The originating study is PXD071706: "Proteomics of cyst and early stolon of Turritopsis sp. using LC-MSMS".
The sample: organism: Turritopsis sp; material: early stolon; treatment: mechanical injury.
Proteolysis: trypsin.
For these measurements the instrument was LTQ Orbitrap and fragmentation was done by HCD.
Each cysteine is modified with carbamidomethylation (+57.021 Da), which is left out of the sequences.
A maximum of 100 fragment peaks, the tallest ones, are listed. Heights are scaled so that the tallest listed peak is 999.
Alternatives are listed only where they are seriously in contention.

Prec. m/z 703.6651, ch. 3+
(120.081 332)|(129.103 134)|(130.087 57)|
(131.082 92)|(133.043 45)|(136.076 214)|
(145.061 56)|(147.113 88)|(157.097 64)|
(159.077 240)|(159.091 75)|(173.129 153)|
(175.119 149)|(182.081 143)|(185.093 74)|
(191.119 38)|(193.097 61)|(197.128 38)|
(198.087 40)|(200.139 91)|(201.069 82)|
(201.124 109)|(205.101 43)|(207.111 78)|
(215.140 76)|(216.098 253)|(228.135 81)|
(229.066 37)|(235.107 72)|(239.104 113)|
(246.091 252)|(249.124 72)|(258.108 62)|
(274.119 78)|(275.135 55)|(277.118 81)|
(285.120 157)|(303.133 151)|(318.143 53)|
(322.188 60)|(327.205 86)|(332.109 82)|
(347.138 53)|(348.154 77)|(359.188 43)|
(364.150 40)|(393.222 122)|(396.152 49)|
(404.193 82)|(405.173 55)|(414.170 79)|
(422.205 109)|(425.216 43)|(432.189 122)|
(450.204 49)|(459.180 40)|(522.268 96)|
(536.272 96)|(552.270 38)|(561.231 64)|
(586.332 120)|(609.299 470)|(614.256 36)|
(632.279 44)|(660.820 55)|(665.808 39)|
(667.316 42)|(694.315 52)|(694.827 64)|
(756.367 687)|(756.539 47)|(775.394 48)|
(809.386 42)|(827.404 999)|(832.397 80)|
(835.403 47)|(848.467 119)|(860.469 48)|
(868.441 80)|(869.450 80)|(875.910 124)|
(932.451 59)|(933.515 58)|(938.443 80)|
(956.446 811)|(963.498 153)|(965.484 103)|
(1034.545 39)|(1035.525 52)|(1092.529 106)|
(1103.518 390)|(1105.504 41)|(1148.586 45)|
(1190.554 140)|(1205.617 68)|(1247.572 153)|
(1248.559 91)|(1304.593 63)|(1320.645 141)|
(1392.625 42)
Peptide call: MNLSDEVDLEDYVARPDK - 99%
Mods: none | Theoretical neutral mass: 2107.9732 Da | Error: +0.1 ppm | Bonds covered: 11 of 17 | Precursor neutral mass: 2107.973 Da
Fragment assignments:
y1-H2O+ 129.103
y1-NH3+ 130.087
immonium Y 136.076
y1+ 147.113
b2-NH3+ 229.066
b2+ 246.091
y3+ 359.188
b5+ 561.231
y5+ 586.332
y11++ 660.820
y14++ 832.397
y7+ 848.467
b15++ 875.910
y16++ 932.451
y8+ 963.498
y9+ 1092.529
y10+ 1205.617
y11+ 1320.645